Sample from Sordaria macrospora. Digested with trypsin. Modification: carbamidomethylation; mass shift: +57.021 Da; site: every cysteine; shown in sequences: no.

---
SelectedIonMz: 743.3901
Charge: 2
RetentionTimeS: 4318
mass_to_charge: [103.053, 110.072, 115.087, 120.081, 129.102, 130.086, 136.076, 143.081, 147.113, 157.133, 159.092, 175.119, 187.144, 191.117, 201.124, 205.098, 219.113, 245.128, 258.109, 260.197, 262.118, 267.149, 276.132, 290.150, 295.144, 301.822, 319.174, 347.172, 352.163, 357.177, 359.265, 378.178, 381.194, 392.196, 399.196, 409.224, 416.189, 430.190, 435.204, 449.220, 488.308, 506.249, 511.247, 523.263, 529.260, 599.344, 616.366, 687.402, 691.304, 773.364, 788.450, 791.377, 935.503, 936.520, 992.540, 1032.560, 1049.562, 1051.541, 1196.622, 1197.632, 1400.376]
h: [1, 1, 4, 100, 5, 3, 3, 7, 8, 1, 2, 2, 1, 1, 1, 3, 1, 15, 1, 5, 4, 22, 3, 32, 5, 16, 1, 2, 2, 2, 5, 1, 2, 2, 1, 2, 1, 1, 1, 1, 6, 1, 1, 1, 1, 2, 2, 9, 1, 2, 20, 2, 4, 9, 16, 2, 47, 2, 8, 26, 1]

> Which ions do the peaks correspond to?
  147.113 y1 +K
  260.197 y2 +L
  359.265 y3 +V
  488.308 y4 +E
  616.366 y5 +Q
  687.402 y6 +A
  788.450 y7 +T
  992.540 y9 +GF
  1049.562 y10 +G
  1196.622 y11 +F
  143.081 b2 +AA
  290.150 b3 +F
  129.102 y1-H2O
  130.086 y1-NH3
  599.344 y5-NH3
  115.087 a2
  191.117 AF-CO internal
  205.098 FG internal
  219.113 AF internal
  258.109 QE internal
  262.118 FGG internal
  267.149 FF-CO internal
  295.144 FF internal
  352.163 FFG internal
  357.177 QEV internal
  430.190 TAQE internal
  120.081 F immonium

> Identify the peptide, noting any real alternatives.
AAFFGGFTAQEVLK [almost certain, 99%]